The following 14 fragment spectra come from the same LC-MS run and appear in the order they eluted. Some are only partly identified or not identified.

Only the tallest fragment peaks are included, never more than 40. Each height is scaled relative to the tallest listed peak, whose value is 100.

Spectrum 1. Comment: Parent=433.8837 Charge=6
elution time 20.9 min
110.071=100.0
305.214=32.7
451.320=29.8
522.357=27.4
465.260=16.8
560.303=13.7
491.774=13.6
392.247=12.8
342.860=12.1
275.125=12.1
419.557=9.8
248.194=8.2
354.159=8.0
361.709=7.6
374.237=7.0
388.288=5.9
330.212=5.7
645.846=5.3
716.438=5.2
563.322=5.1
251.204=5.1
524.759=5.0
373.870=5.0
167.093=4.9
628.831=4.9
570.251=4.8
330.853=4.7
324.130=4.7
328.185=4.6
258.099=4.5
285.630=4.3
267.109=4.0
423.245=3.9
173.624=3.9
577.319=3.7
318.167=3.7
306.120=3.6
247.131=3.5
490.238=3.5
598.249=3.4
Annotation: 110.071 [H immonium]; 305.214 [tag ion]; 451.320 [y1]; 522.357 [y2]; 560.303 [y7²⁺]; 491.774 [y6²⁺]; 392.247 [b1]; 275.125 [int. HH]; 419.557 [y8³⁺]; 361.709 [b4²⁺]; 330.212 [y3²⁺]; 716.438 [y4]; 524.759 [b7-H3PO4²⁺]; 373.870 [y7³⁺]; 628.831 [y8²⁺]; 324.130 [int. HEG]; 328.185 [y6³⁺]; 267.109 [int. HE]; 423.245 [y5²⁺]; 306.120 [int. HEG-H2O]; 247.131 [int. HH-CO]
Best hit: [+304.2071]-SSSRPC[+57.0215]S[+79.9663]PVHHHEGHAK[+304.2071]
Probability correct: 90%
Modifications: a TMTpro tag on the N-terminus, carbamidomethylation on C6, phosphorylation on S7 and a TMTpro tag on K17
Species: Homo sapiens
Precursor neutral mass: 2597.259 Da

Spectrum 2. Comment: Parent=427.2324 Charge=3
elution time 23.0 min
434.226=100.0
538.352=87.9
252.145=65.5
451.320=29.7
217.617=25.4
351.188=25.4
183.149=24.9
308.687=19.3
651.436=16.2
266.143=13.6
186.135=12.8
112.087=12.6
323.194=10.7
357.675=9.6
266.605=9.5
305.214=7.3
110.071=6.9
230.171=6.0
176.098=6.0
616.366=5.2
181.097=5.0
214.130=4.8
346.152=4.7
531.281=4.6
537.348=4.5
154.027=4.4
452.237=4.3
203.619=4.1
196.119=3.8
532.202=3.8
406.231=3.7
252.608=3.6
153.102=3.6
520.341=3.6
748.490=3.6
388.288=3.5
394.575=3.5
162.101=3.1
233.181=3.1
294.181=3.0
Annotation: 266.143 [y4²⁺]; 112.087 [R-NH3 immonium]; 305.214 [tag ion]; 531.281 [y4]
Best hit: [+304.2071]-DSELNELR
Probability correct: 60%
Lower-ranked matches: something unlisted (confidence 40%)
Precursor neutral mass: 1278.675 Da

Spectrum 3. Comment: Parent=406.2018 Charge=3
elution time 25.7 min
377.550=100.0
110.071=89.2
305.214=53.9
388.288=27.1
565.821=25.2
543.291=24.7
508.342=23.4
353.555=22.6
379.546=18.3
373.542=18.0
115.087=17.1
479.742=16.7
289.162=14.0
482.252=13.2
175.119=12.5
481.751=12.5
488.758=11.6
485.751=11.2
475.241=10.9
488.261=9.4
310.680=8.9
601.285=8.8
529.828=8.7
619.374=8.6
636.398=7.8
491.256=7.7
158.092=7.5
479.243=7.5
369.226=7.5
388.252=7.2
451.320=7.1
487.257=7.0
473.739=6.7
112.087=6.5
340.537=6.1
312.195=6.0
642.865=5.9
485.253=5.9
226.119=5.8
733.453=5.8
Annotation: 305.214 [tag ion]; 373.542 [precursor-H3PO4³⁺]; 289.162 [y3]; 175.119 [y1]; 475.241 [y4]; 601.285 [y6-H3PO4]; 158.092 [y1-NH3]; 112.087 [R-NH3 immonium]
Best hit: [+304.2071]-GRGS[+79.9663]WGGR
Probability correct: 90%
Modifications: a TMTpro tag on the N-terminus and phosphorylation on S4
Species: Homo sapiens
Precursor neutral mass: 1215.584 Da

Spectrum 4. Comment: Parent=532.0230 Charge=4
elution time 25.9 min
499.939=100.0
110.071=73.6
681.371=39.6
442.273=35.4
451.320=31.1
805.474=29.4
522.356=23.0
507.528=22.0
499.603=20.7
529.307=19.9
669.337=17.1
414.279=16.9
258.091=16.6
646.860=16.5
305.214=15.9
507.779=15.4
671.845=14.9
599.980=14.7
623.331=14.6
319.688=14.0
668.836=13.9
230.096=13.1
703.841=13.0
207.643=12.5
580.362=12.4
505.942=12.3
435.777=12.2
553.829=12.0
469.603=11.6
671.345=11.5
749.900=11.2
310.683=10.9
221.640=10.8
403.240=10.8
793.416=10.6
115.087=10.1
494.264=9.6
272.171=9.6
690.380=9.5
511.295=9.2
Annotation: 110.071 [H immonium]; 681.371 [y10-H3PO4²⁺]; 442.273 [b1]; 451.320 [y1]; 522.356 [y2]; 507.528 [precursor-H3PO4⁴⁺]; 529.307 [b2]; 414.279 [a1]; 646.860 [y9²⁺]; 305.214 [tag ion]; 507.779 [precursor-H3PO4⁴⁺ 13C]; 703.841 [b10-H3PO4²⁺]; 553.829 [y7²⁺]; 749.900 [y11-H3PO4²⁺]; 221.640 [b1²⁺]; 793.416 [y12-H3PO4²⁺]; 511.295 [b2-H2O]
Best hit: [+304.2071]-HSHS[+79.9663]GEERAEVAK[+304.2071]
Probability correct: 95%
Modifications: a TMTpro tag on the N-terminus, phosphorylation on S4 and a TMTpro tag on K13
Species: Homo sapiens
Precursor neutral mass: 2124.063 Da

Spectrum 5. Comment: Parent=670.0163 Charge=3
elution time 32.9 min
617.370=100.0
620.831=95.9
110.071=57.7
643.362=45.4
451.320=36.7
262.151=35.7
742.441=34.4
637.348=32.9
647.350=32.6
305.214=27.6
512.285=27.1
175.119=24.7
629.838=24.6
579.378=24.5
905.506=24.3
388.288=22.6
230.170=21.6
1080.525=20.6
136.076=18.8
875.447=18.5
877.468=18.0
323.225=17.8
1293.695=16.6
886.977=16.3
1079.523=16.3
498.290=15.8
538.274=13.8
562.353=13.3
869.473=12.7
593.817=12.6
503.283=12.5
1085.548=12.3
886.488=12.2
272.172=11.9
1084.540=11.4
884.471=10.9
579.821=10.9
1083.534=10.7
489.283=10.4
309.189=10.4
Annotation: 617.370 [b3-H3PO4]; 110.071 [H immonium]; 451.320 [y1]; 742.441 [y3]; 647.350 [y8²⁺]; 305.214 [tag ion]; 579.378 [y2]; 905.506 [y4]; 136.076 [Y immonium]; 1293.695 [y8]; 562.353 [y2-NH3]; 503.283 [b7-H3PO4²⁺]; 309.189 [b3-H3PO4²⁺]
Best hit: [+304.2071]-RSS[+79.9663]PPGHYYQK[+304.2071]
Probability correct: 95%
Modifications: a TMTpro tag on the N-terminus, phosphorylation on S3 and a TMTpro tag on K11
Species: Homo sapiens
Precursor neutral mass: 2007.027 Da

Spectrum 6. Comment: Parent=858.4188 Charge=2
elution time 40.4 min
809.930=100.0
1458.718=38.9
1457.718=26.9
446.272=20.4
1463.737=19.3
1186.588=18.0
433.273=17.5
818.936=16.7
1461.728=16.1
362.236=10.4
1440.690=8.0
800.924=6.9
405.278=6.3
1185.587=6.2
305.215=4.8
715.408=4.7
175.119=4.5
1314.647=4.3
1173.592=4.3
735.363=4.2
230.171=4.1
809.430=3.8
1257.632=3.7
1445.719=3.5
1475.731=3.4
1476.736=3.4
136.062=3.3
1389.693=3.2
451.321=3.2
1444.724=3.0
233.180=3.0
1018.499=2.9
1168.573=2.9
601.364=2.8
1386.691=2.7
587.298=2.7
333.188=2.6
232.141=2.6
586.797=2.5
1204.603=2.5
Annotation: 446.272 [y4]; 433.273 [b2]; 362.236 [b1]; 405.278 [a2]; 1185.587 [y12-H3PO4]; 305.215 [tag ion]; 715.408 [b5]; 175.119 [y1]; 735.363 [y7]; 809.430 [precursor-H3PO4²⁺]; 601.364 [b4]; 333.188 [y3]; 232.141 [y2]
Best hit: [+304.2071]-GAPANVS[+79.9663]SSDLTGR
Probability correct: 95%
Modifications: a TMTpro tag on the N-terminus and phosphorylation on S7
Species: Homo sapiens
Precursor neutral mass: 1714.823 Da

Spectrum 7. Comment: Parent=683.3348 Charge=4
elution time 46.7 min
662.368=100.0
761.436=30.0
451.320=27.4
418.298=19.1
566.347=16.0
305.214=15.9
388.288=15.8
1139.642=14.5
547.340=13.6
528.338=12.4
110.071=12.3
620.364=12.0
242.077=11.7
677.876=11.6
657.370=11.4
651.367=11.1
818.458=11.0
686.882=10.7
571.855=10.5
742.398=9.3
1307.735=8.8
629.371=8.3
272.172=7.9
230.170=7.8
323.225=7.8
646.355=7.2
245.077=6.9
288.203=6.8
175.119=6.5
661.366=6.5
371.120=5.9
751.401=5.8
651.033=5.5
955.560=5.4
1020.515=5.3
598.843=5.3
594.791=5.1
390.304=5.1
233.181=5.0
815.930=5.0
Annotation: 662.368 [b3]; 761.436 [b4]; 451.320 [y1]; 418.298 [b1]; 566.347 [y2]; 305.214 [tag ion]; 547.340 [b2]; 528.338 [y4²⁺]; 620.364 [y6-H2O²⁺]; 677.876 [y7-H2O²⁺]; 818.458 [b5]; 686.882 [y7²⁺]; 571.855 [y5²⁺]; 742.398 [y8-H2O²⁺]; 629.371 [y6²⁺]; 245.077 [int. ED]; 751.401 [y8²⁺]; 390.304 [a1]; 815.930 [y9²⁺]
Best hit: [+304.2071]-IEDVGS[+79.9663]DEEDDSGK[+304.2071]DK[+304.2071]
Probability correct: 70%
Lower-ranked matches: [+304.2071]-IEDVGSDEEDDS[+79.9663]GK[+304.2071]DK[+304.2071] (confidence 30%)
Precursor neutral mass: 2729.310 Da

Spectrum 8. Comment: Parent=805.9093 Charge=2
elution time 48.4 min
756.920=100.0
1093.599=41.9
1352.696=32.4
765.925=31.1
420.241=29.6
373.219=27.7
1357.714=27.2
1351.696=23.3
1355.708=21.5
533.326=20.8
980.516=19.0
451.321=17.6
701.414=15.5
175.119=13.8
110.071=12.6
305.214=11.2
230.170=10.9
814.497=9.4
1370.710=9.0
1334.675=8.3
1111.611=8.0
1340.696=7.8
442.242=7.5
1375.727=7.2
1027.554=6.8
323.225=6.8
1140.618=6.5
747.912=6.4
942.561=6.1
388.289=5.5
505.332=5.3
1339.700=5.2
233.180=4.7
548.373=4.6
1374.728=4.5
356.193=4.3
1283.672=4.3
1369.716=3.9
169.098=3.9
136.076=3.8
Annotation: 756.920 [precursor-H3PO4²⁺]; 1093.599 [y10-H3PO4]; 420.241 [b1]; 373.219 [y3]; 533.326 [b2]; 980.516 [y9-H3PO4]; 701.414 [b4]; 175.119 [y1]; 305.214 [tag ion]; 814.497 [b5]; 442.242 [y4-H3PO4]; 1140.618 [b8-H3PO4]; 942.561 [b6]; 505.332 [a2]; 356.193 [y3-NH3]; 169.098 [int. PA]
Best hit: [+304.2071]-DLPAIQES[+79.9663]PTR
Probability correct: 99%
Modifications: a TMTpro tag on the N-terminus and phosphorylation on S8
Species: Homo sapiens
Precursor neutral mass: 1609.804 Da

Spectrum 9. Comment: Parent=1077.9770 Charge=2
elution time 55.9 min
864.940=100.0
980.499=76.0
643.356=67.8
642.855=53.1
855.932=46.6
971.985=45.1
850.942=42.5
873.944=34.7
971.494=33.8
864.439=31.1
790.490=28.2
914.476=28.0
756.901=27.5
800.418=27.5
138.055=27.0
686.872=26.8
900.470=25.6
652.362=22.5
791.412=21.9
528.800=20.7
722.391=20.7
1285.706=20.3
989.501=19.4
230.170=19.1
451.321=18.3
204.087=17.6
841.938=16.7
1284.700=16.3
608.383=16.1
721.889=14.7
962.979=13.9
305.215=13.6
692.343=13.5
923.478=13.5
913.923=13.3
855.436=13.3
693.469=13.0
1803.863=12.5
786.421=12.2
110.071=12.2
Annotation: 643.356 [b8-H3PO4²⁺ 13C]; 642.855 [b8-H3PO4²⁺]; 790.490 [b4-H3PO4]; 722.391 [b10-H3PO4²⁺ 13C]; 1285.706 [b8-H3PO4 13C]; 1284.700 [b8-H3PO4]; 608.383 [b2]; 721.889 [b10-H3PO4²⁺]; 962.979 [b14-H3PO4²⁺]; 305.215 [tag ion]; 693.469 [a3]; 110.071 [H immonium]
Best hit: [+304.2071]-FRIS[+79.9663]HELDSASS[+79.9663]EVN
Probability correct: 55%
Lower-ranked matches: [+304.2071]-FRIS[+79.9663]HELDSAS[+79.9663]SEVN (confidence 30%)
Species: Homo sapiens
Precursor neutral mass: 2153.939 Da

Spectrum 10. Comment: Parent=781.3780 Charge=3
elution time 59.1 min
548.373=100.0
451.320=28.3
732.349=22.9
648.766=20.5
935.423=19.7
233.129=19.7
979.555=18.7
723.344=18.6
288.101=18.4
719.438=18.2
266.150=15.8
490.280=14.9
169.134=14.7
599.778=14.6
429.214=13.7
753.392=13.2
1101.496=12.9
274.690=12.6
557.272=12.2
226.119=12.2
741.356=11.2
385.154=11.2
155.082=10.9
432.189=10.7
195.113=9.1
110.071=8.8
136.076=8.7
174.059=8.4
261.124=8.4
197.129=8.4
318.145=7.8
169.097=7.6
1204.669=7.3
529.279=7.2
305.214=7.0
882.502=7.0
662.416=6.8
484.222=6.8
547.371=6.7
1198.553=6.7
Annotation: 548.373 [y2]; 451.320 [y1]; 233.129 [int. PY-CO]; 979.555 [y6]; 288.101 [b2]; 719.438 [y4]; 490.280 [y6²⁺]; 169.134 [int. PV-CO]; 274.690 [y2²⁺]; 226.119 [int. QP]; 385.154 [b3]; 155.082 [int. PG]; 432.189 [int. PYGN]; 136.076 [Y immonium]; 174.059 [b1]; 261.124 [int. PY]; 197.129 [int. PV]; 318.145 [int. PYG]; 169.097 [int. AP]; 1204.669 [y9]; 305.214 [tag ion]; 882.502 [y5]; 662.416 [y3]; 484.222 [b4]
Best hit: [+42.0106]-MNPVYS[+79.9663]PVQPGAPYGNPK[+304.2071]
Probability correct: 95%
Modifications: acetylation on the N-terminus, phosphorylation on S6 and a TMTpro tag on K18
Species: Homo sapiens
Precursor neutral mass: 2341.112 Da

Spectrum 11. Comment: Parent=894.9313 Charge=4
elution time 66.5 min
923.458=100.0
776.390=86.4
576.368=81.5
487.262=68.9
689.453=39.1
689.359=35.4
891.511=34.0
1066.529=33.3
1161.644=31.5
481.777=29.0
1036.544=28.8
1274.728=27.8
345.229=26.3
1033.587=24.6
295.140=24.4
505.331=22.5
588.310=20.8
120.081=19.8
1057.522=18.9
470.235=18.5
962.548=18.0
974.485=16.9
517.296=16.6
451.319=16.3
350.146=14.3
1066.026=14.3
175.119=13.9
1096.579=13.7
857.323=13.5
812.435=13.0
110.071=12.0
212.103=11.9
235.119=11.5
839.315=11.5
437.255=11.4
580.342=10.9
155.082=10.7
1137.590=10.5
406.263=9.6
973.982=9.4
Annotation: 923.458 [y9]; 776.390 [y8]; 576.368 [b3]; 487.262 [y5]; 689.453 [b4]; 689.359 [y7]; 891.511 [b6]; 1066.529 [b17-H3PO4²⁺ 13C]; 1161.644 [b9]; 1036.544 [y10]; 1274.728 [b10]; 1033.587 [b8]; 505.331 [b2]; 588.310 [y6]; 120.081 [F immonium]; 470.235 [y5-NH3]; 962.548 [b7]; 974.485 [b15²⁺ 13C]; 350.146 [int. PHD]; 1066.026 [b17-H3PO4²⁺]; 175.119 [y1]; 812.435 [b13²⁺]; 110.071 [H immonium]; 212.103 [int. PGG]; 235.119 [int. PH]; 155.082 [int. PG]; 1137.590 [y11]; 406.263 [b1]; 973.982 [b15²⁺]
Best hit: [+304.2071]-TVAISDAAQLPHDYC[+57.0215]TT[+79.9663]PGGTLFSTTPGGTR
Probability correct: 75%
Lower-ranked matches: [+304.2071]-TVAISDAAQLPHDYC[+57.0215]T[+79.9663]TPGGTLFSTTPGGTR (confidence 20%)
Species: Homo sapiens
Precursor neutral mass: 3575.696 Da

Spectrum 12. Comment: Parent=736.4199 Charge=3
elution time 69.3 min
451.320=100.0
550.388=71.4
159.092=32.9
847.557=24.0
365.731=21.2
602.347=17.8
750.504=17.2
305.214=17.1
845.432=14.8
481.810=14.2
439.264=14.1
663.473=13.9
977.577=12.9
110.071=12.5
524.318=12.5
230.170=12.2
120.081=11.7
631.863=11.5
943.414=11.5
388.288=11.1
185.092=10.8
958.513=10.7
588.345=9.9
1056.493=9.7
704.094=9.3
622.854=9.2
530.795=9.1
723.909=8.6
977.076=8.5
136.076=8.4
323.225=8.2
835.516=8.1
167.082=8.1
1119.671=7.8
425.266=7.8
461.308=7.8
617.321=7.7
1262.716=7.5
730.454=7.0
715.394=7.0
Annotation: 451.320 [y1]; 550.388 [y2]; 847.557 [y5]; 365.731 [b4-H3PO4²⁺]; 750.504 [y4]; 305.214 [tag ion]; 439.264 [b5-H3PO4²⁺]; 663.473 [y3]; 524.318 [b7-H3PO4²⁺]; 120.081 [F immonium]; 631.863 [b10-H3PO4²⁺]; 185.092 [int. SP]; 588.345 [b9-H3PO4²⁺]; 723.909 [b12-H3PO4²⁺]; 167.082 [int. SP-H2O]; 1119.671 [y9]; 1262.716 [b10-H3PO4]; 730.454 [b4-H3PO4]
Best hit: [+304.2071]-RLSS[+79.9663]FIGAGSPSLVK[+304.2071]
Probability correct: 80%
Lower-ranked matches: [+304.2071]-RLS[+79.9663]SFIGAGSPSLVK[+304.2071] (confidence 20%)
Species: Homo sapiens
Precursor neutral mass: 2206.238 Da

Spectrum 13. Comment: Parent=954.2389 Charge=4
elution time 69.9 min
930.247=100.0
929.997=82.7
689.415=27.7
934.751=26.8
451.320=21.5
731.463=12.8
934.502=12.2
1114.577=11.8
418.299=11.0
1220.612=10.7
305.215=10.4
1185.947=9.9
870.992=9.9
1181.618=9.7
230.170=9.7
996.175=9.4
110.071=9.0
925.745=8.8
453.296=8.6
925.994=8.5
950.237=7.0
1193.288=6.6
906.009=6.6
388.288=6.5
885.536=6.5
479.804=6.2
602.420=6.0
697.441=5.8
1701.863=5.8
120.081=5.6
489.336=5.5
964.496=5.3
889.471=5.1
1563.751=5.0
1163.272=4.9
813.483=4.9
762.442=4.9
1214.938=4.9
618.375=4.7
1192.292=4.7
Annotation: 451.320 [y1]; 731.463 [b4]; 418.299 [b1]; 1220.612 [b19-H3PO4²⁺]; 305.215 [tag ion]; 870.992 [b13²⁺]; 453.296 [y5²⁺]; 479.804 [b6²⁺]; 602.420 [b3]; 489.336 [b2]; 889.471 [y12²⁺]; 813.483 [b12²⁺]
Best hit: [+304.2071]-IALEARPLLSQEDS[+79.9663]EEEENELEAINRK[+304.2071]
Probability correct: 90%
Modifications: a TMTpro tag on the N-terminus, phosphorylation on S14 and a TMTpro tag on K27
Precursor neutral mass: 3812.926 Da

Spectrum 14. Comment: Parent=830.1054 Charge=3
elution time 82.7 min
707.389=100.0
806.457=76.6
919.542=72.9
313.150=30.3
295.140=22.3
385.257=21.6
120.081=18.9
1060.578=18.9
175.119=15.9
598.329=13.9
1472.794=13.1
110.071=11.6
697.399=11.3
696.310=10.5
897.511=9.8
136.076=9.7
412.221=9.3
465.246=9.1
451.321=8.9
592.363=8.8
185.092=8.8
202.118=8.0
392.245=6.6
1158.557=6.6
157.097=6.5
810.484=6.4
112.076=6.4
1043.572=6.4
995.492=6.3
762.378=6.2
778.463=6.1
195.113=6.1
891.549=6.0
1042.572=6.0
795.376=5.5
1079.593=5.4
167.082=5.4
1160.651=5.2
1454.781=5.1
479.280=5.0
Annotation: 707.389 [b4]; 806.457 [b5]; 919.542 [b6]; 313.150 [int. PSQ]; 295.140 [int. PSQ-H2O]; 385.257 [y3]; 1060.578 [y10-H3PO4]; 175.119 [y1]; 598.329 [y6-H3PO4]; 697.399 [y7-H3PO4]; 696.310 [y6]; 897.511 [y9-H3PO4]; 136.076 [Y immonium]; 412.221 [int. PSQV]; 592.363 [b3]; 185.092 [int. PS]; 392.245 [b1]; 1158.557 [y10]; 157.097 [int. VG]; 810.484 [y8-H3PO4]; 995.492 [y9]; 778.463 [a5]; 891.549 [a6]; 795.376 [y7]; 167.082 [int. PS-H2O]; 479.280 [b2]
Best hit: [+304.2071]-SSLDVLPSQVYSLVGSS[+79.9663]PLR
Probability correct: 90%
Lower-ranked matches: [+304.2071]-SSLDVLPSQVYSLVGS[+79.9663]SPLR (confidence 10%)
Modifications: a TMTpro tag on the N-terminus and phosphorylation on S17
Species: Homo sapiens
Precursor neutral mass: 2487.294 Da

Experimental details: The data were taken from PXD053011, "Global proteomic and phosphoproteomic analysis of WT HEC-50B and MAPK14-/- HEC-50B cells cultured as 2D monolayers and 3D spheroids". The sample was obtained from Homo sapiens. Experimental condition: strain: HEC-50B; material: cells; time: 12 days culture; extract: phosphopeptides (Fe-NTA enrichment); mixed conditions: wild type and MAPK14 knockout, 2D monolayer and 3D spheroid; fraction: 2. The proteins had been digested by trypsin. Spectra from Orbitrap Exploris 480, fragmentation method HCD.